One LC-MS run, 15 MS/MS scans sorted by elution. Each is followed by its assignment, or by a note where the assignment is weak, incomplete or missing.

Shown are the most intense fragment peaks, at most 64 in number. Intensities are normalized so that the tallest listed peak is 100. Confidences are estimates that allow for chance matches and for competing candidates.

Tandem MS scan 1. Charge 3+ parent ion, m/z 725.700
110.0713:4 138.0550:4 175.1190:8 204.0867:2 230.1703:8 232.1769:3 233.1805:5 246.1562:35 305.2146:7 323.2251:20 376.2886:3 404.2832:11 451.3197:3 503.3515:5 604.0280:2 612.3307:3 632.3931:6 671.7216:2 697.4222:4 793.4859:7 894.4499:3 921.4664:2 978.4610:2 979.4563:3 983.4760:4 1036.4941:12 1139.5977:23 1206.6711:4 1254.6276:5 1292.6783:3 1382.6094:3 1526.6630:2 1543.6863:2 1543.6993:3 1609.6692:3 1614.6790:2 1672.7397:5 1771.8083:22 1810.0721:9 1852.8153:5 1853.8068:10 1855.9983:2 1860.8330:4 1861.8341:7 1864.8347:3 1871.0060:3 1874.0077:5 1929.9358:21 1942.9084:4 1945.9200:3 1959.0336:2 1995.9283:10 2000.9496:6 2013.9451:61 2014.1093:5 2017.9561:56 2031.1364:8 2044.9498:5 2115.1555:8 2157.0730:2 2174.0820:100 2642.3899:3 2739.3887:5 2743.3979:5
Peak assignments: y1 +R = 175.1190; y2 +A = 246.1562; y4 +K[TMTpro]D = 793.4859; y8 = 1139.5977; y9 +D = 1254.6276; y11 +C[Carbamidomethyl]E = 1543.6993; y12 +E = 1672.7397; y13 +V = 1771.8083; b1 +[TMTpro]-V = 404.2832; b2 +V = 503.3515; b3 +E = 632.3931; b5 +C[Carbamidomethyl]E = 921.4664; b6 +D = 1036.4941; b10 = 1382.6094; b12 +K[TMTpro]D = 1929.9358; y11-NH3 = 1526.6630; a1 = 376.2886; tag ion = 305.2146
Best match: [TMTpro]-VVEC[Carbamidomethyl]EDGSSDK[TMTpro]DAR [firm]
Molecular formula: C76[13C]14H149N21[15N]4O34S
Monoisotopic mass: 2174.0771 Da
Bond coverage: 8 of 13
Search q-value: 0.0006

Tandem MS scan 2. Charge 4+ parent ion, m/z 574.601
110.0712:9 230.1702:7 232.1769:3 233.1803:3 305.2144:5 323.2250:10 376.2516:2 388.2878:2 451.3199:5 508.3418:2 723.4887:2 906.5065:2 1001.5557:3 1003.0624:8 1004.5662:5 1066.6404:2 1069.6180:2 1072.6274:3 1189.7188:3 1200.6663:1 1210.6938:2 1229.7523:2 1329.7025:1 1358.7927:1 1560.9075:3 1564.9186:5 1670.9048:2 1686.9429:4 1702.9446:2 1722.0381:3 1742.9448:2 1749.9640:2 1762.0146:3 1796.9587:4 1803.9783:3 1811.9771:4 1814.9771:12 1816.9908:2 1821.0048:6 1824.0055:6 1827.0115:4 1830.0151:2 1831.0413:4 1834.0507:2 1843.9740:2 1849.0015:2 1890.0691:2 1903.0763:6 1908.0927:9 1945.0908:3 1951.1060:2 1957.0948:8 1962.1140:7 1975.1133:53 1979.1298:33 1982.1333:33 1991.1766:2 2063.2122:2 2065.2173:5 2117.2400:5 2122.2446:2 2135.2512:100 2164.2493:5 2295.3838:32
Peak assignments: y1 +K[TMTpro] = 451.3199; y5 = 1229.7523; y6 +E = 1358.7927; b1 +[TMTpro]-A = 376.2516; b4 +K[TMTpro]EE = 1066.6404; b6 +GS = 1210.6938; precursor = 2295.3838; tag ion = 305.2144
Best match: [TMTpro]-AK[TMTpro]EEGSW[Oxidation]K[TMTpro]K[TMTpro] [tentative]

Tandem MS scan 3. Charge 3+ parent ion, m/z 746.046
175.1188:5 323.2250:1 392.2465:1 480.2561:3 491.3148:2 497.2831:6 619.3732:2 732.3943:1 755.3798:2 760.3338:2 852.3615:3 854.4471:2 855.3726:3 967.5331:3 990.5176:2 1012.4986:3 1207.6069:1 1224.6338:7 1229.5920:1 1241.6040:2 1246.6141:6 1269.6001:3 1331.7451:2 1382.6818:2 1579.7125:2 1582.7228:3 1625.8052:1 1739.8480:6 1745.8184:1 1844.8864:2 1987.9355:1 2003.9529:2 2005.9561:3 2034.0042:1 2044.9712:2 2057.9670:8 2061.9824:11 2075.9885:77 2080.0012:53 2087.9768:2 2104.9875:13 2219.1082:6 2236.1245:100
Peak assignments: y1 +R = 175.1188; y4 +PPQ = 497.2831; y7 +GSN = 755.3798; y8 +V = 854.4471; y9 +L = 967.5331; y11 +QE = 1224.6338; y15 = 1745.8184; y16 +V = 1844.8864; b1 +[TMTpro]-S = 392.2465; b2 +V = 491.3148; b3 +Q = 619.3732; b6 +QQD[Cation:Na] = 1012.4986; b8 +QE = 1269.6001; b9 +L = 1382.6818; b12 +VGS = 1625.8052; b13 +N = 1739.8480; y4-NH3 = 480.2561; y11-NH3 = 1207.6069; b16-NH3 = 2044.9712; a8 = 1241.6040; precursor = 2236.1245
Best match: [TMTpro]-SVQQQDQELVGSNPPQR + a sodium ion in place of a proton (+21.982 Da) (site open) [good]

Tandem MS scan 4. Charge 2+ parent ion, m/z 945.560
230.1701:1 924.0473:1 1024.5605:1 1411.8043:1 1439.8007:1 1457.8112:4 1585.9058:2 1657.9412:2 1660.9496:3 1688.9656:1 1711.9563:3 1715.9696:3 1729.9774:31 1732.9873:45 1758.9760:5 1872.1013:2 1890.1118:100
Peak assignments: b7 = 1439.8007; a7 = 1411.8043; precursor = 1890.1118
Best match: [TMTpro]-K[TMTpro]ETSSLYK[TMTpro] + a sodium ion in place of a proton (+21.982 Da) (site open) [tentative]

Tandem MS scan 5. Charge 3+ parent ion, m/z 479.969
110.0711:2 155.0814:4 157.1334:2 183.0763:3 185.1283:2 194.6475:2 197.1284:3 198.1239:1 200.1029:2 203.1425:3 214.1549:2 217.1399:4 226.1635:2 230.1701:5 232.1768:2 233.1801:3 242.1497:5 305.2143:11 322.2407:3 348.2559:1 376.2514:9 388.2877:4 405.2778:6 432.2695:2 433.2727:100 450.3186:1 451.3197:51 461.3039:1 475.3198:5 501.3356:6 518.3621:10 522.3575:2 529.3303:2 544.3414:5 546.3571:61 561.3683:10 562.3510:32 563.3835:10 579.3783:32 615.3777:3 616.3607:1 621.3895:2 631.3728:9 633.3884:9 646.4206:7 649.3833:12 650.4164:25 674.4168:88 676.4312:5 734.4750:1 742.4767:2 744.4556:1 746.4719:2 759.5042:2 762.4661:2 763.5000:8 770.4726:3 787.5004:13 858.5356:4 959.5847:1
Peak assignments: y1 +K[TMTpro] = 451.3197; y1^2+ = 226.1635; y2 +A = 522.3575; y4 +AT[Dehydrated] = 676.4312; b1 +[TMTpro]-A = 376.2514; b2 +V = 475.3198; b3 +S = 562.3510; b4 +S = 649.3833; b5 +L = 762.4661; y6-H2O = 858.5356; b3-H2O = 544.3414; b4-H2O = 631.3728; b5-H2O = 744.4556; a1 = 348.2559; a4 = 621.3895; a5 = 734.4750; tag ion = 305.2143
Best match: [TMTpro]-AVSSLAT[Dehydrated]AK[TMTpro] [good]
Molecular formula: C52[13C]14H114N12[15N]4O18
Monoisotopic mass: 1436.8848 Da
Bond coverage: 7 of 8
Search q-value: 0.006

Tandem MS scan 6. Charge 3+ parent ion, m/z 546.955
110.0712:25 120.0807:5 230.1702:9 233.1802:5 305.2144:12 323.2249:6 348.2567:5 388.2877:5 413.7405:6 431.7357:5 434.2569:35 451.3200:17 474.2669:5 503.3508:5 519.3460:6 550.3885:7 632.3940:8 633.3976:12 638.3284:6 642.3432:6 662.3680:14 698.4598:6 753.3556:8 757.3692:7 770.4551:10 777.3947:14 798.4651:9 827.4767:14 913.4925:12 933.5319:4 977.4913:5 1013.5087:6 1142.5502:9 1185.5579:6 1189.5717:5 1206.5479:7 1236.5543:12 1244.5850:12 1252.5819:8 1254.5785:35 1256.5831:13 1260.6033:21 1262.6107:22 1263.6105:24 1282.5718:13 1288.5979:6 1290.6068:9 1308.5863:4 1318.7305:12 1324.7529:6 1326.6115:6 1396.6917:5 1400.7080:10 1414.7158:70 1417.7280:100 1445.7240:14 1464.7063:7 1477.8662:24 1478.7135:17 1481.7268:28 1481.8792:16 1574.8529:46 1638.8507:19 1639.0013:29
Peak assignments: y1 +K[TMTpro] = 451.3200; y4^2+ +E[Cation:Na]LM[Oxidation] = 431.7357; y5 +D = 977.4913; b1 +[TMTpro]-E = 434.2569; b3 +LD = 662.3680; b4 +D = 777.3947; y4-CH4SO = 798.4651; y5-CH4SO = 913.4925; a2 = 519.3460; precursor = 1638.8507; tag ion = 305.2144
Best match: [TMTpro]-ELDDELM[Oxidation]K[TMTpro], carrying a sodium ion in place of a proton (+21.982 Da) at an undetermined site [tentative]

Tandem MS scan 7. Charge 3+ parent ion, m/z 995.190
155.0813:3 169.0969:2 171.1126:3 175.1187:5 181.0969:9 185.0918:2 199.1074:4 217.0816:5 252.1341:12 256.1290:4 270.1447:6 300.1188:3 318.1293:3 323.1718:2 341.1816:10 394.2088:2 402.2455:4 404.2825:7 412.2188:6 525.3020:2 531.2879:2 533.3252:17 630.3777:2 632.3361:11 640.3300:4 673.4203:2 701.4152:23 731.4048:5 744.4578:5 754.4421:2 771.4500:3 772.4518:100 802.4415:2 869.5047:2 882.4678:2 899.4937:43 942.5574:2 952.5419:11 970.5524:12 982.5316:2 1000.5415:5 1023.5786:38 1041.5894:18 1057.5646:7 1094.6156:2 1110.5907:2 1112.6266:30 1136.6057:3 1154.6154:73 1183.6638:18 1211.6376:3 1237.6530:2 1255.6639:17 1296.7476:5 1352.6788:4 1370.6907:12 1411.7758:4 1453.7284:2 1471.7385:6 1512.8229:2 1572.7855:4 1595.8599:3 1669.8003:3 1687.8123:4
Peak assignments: y1 +R = 175.1187; y3 +QV = 402.2455; y4 +E = 531.2879; y5 +T = 632.3361; y6 +V = 731.4048; y7 +A = 802.4415; y8 +P = 899.4937; y9 +T = 1000.5415; y10 +G = 1057.5646; y11 +P = 1154.6154; y12 +T = 1255.6639; y13 +D = 1370.6907; y14 +T = 1471.7385; y15 +T = 1572.7855; y16 +D = 1687.8123; b1 +[TMTpro]-V = 404.2825; b2 +E = 533.3252; b3 +P = 630.3777; b4 +A = 701.4152; b5 +A = 772.4518; b6 +P = 869.5047; b7 +T = 970.5524; b8 +A = 1041.5894; b9 +A = 1112.6266; b10 +A = 1183.6638; b11 +L = 1296.7476; b12 +D = 1411.7758; b13 +T = 1512.8229; y8-NH3 = 882.4678; y9-H2O = 982.5316; y11-H2O = 1136.6057; y12-H2O = 1237.6530; y13-H2O = 1352.6788; y14-H2O = 1453.7284; y16-H2O = 1669.8003; b5-H2O = 754.4421; b7-H2O = 952.5419; b8-H2O = 1023.5786; b9-H2O = 1094.6156; b14-H2O = 1595.8599; a4 = 673.4203; a5 = 744.4578; a7 = 942.5574; PG internal = 155.0813; PA internal = 169.0969; AV internal = 171.1126; PT-H2O internal = 181.0969; PT internal = 199.1074; DT internal = 217.0816; APT-H2O internal = 252.1341; TPG internal = 256.1290; APT internal = 270.1447; DTT-H2O internal = 300.1188; DTT internal = 318.1293; AAPT internal = 341.1816; PTAAA internal = 412.2188; PTAAAL internal = 525.3020
Best match: [TMTpro]-VEPAAPTAAALDTTDTPGTPAVTEQVR [firm]
Molecular formula: C122[13C]7H212N32[15N]2O46
Monoisotopic mass: 2982.5470 Da
Bond coverage: 25 of 26
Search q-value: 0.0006

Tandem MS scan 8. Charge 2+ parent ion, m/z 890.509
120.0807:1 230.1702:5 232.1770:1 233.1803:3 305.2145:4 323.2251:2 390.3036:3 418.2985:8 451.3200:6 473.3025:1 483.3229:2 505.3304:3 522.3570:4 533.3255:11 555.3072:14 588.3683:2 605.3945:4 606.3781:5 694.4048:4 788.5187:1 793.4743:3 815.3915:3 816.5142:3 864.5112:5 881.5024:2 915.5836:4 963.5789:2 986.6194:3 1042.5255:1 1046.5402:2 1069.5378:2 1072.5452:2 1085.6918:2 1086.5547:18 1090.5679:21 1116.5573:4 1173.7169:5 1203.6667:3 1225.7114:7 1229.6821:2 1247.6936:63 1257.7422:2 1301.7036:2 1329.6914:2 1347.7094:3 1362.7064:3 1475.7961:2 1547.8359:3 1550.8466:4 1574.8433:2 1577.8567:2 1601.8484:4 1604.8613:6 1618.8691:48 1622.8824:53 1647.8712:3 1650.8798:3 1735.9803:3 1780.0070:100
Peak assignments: y1 +K[TMTpro] = 451.3200; y8 = 1225.7114; b1 +[TMTpro]-L = 418.2985; b2 +D[Cation:Na] = 555.3072; b7 = 1069.5378; b9 +FL = 1329.6914; a1 = 390.3036; a9 = 1301.7036; precursor-H2O^2+ = 881.5024; precursor = 1780.0070; F immonium = 120.0807; tag ion = 305.2145
Best match: [TMTpro]-LDPTQTSFLK[TMTpro] with a sodium ion in place of a proton (+21.982 Da) (unlocalised) [tentative]

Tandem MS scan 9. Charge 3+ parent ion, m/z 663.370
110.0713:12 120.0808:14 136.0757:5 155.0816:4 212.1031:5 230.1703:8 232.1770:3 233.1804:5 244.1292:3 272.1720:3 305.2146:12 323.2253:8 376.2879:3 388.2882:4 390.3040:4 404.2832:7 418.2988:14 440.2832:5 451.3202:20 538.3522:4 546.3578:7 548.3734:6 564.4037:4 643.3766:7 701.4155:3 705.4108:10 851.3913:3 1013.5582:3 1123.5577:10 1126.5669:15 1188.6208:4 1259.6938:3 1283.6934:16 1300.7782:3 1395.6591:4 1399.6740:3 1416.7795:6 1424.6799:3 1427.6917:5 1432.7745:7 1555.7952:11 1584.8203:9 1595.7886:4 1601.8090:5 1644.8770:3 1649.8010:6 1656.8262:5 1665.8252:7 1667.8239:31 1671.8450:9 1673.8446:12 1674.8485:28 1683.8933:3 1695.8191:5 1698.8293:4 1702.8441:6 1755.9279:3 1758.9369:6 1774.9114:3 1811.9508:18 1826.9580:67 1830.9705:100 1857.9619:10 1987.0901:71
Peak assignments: no ion series assigned
Best match: no confident match

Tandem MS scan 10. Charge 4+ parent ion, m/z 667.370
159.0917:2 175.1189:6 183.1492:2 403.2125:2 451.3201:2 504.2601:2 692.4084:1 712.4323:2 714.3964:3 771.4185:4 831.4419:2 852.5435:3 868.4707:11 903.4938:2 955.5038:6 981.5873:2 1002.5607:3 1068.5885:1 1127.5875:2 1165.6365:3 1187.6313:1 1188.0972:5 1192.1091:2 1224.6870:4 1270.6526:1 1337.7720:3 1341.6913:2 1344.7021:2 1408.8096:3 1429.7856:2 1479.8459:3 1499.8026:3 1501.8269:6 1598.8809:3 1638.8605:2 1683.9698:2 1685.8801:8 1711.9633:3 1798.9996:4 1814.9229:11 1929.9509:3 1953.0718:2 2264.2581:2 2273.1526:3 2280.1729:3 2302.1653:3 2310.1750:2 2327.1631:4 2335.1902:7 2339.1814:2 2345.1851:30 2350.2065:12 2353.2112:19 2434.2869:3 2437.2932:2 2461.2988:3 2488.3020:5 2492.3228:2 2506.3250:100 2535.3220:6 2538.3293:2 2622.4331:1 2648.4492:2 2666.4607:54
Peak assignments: no ion series assigned
Best match: no peptide assigned

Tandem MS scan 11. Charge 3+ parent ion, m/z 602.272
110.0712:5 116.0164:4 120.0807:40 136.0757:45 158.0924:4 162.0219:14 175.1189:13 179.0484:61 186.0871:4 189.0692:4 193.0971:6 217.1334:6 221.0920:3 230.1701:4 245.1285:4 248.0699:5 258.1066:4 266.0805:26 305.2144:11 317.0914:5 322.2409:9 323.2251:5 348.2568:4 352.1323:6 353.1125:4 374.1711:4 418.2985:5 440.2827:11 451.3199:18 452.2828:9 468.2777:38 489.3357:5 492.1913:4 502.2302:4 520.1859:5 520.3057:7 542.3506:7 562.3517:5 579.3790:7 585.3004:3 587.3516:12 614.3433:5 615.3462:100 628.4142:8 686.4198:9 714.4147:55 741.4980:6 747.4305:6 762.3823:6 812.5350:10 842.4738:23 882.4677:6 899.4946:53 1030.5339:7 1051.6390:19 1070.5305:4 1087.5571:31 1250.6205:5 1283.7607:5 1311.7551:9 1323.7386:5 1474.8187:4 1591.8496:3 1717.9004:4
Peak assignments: y1 +C[Carbamidomethyl] = 179.0484; y2 +S = 266.0805; y3 +S = 353.1125; b1 +[TMTpro]-Y = 468.2777; b2 +F = 615.3462; b3 +V = 714.4147; b4 +Q = 842.4738; b5 +G = 899.4946; b6 +M = 1030.5339; b7 +G = 1087.5571; b8 +Y = 1250.6205; y2-H2O = 248.0699; b5-NH3 = 882.4677; b7-NH3 = 1070.5305; a1 = 440.2827; a2 = 587.3516; a3 = 686.4198; QG-CO internal = 158.0924; QG internal = 186.0871; GM internal = 189.0692; GY-CO internal = 193.0971; GY internal = 221.0920; MGY internal = 352.1323; F immonium = 120.0807; Y immonium = 136.0757; tag ion = 305.2144
Best match: [TMTpro]-YFVQGMGYMASSC[Carbamidomethyl] [firm]
Molecular formula: C73[13C]7H118N16[15N]2O23S3
Monoisotopic mass: 1803.7955 Da
Bond coverage: 11 of 12
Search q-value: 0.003

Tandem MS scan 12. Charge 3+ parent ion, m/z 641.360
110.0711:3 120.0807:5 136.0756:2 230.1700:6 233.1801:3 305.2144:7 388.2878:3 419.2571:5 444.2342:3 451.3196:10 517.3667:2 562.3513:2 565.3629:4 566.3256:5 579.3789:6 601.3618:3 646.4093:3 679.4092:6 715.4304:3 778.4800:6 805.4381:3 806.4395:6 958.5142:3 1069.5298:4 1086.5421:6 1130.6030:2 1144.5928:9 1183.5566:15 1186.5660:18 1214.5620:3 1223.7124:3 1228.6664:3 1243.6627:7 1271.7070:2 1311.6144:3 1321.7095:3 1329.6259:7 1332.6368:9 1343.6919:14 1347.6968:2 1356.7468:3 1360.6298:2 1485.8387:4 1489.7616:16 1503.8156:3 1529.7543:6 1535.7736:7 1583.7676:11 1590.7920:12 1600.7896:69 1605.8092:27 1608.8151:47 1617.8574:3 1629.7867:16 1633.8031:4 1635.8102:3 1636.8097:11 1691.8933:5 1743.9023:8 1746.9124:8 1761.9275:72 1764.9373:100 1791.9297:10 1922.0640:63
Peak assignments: y1 +K[TMTpro] = 451.3196; y2 +Q = 579.3789; y5 +LE[Cation:Na]D = 958.5142; y6 +W = 1144.5928; y7 +V = 1243.6627; y8 +I = 1356.7468; y9 +F = 1503.8156; b1 +[TMTpro]-N = 419.2571; b2 +F = 566.3256; b3 +I = 679.4092; b4 +V = 778.4800; b7 +WLE[Cation:Na] = 1228.6664; b8 +D = 1343.6919; y2-NH3 = 562.3513; precursor = 1922.0640; F immonium = 120.0807; tag ion = 305.2144
Best match: [TMTpro]-NFIVWLEDQK[TMTpro] + a sodium ion in place of a proton (+21.982 Da) (site open) [tentative]

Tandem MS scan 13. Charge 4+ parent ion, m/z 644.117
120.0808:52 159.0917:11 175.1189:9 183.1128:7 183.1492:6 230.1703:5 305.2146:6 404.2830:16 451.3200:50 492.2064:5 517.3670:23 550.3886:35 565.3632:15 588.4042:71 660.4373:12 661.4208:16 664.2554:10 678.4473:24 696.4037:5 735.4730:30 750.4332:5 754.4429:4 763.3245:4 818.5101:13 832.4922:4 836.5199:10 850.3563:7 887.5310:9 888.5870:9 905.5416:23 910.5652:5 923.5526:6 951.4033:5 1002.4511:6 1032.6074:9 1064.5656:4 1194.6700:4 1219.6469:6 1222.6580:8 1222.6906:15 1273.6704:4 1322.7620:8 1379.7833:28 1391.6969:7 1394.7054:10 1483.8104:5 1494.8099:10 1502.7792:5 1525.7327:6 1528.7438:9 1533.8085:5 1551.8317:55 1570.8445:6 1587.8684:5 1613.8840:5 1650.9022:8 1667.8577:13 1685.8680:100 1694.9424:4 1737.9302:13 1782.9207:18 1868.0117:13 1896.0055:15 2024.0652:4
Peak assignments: no ion series assigned
Best match: unidentified

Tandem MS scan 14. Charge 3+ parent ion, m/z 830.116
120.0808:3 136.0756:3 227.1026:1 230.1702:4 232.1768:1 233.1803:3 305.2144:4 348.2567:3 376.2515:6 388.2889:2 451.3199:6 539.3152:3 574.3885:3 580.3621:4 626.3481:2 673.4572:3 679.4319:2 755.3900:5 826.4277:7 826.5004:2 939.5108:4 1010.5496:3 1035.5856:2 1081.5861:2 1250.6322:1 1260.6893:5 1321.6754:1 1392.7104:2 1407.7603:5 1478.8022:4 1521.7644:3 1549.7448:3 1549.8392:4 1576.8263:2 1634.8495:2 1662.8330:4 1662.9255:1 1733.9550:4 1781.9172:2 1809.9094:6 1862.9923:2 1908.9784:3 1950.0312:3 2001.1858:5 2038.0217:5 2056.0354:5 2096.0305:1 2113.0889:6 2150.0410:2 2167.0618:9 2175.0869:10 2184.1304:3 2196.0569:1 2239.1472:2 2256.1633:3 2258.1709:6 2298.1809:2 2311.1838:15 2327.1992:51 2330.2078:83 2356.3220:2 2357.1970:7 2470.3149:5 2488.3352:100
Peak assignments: no ion series assigned
Best match: none found

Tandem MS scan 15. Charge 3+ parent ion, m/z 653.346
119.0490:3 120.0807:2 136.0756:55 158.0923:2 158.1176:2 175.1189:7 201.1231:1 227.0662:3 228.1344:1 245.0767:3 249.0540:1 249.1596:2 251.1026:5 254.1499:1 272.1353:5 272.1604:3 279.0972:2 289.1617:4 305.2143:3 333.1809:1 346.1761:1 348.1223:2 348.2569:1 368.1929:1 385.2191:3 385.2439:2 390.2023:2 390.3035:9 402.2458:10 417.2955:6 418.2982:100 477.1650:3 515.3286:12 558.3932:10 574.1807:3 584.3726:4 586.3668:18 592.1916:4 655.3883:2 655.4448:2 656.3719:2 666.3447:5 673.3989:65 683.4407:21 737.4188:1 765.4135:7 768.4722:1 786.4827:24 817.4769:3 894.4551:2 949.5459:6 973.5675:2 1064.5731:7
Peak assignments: y1 +R = 175.1189; y2 +N = 289.1617; y3 +L = 402.2458; y4 +I = 515.3286; y5 +A = 586.3668; y6 +S = 673.3989; y7 +L = 786.4827; y8 +Y = 949.5459; y9 +D = 1064.5731; b1 +[TMTpro]-L = 418.2982; b3 +PC[Trioxidation] = 666.3447; b4 +V = 765.4135; b5 +E = 894.4551; y1-NH3 = 158.0923; y2-NH3 = 272.1353; y3-NH3 = 385.2191; y6-H2O = 655.3883; y6-NH3 = 656.3719; y7-H2O = 768.4722; a1 = 390.3035; a4 = 737.4188; LS internal = 201.1231; ED-H2O internal = 227.0662; LN internal = 228.1344; ED internal = 245.0767; PC[Trioxidation] internal = 249.0540; DY-CO internal = 251.1026; LSA-H2O internal = 254.1499; LSA internal = 272.1604; DY internal = 279.0972; PC[Trioxidation]V internal = 348.1223; LSAI internal = 385.2439; PC[Trioxidation]VE internal = 477.1650; PC[Trioxidation]VED internal = 592.1916; Y immonium = 136.0756; tag ion = 305.2143
Best match: [TMTpro]-LPC[Trioxidation]VEDYLSAILNR [good]
Molecular formula: C79[13C]7H141N19[15N]2O28S
Monoisotopic mass: 1957.0151 Da
Bond coverage: 12 of 13
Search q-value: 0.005

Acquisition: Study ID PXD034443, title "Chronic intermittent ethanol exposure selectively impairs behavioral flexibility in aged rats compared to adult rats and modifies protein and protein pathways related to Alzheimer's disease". Taxonomy: Rattus norvegicus. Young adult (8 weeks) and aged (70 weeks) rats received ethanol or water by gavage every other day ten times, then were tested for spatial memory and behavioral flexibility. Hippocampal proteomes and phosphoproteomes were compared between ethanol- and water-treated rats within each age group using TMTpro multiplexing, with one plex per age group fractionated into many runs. Conditions of this sample: material: hippocampus; time: aged (70 weeks old at start); tmt mix: ethanol gavage and water gavage rats; fraction: 12. Proteolytic enzyme: trypsin. MS/MS acquired on Q Exactive HF.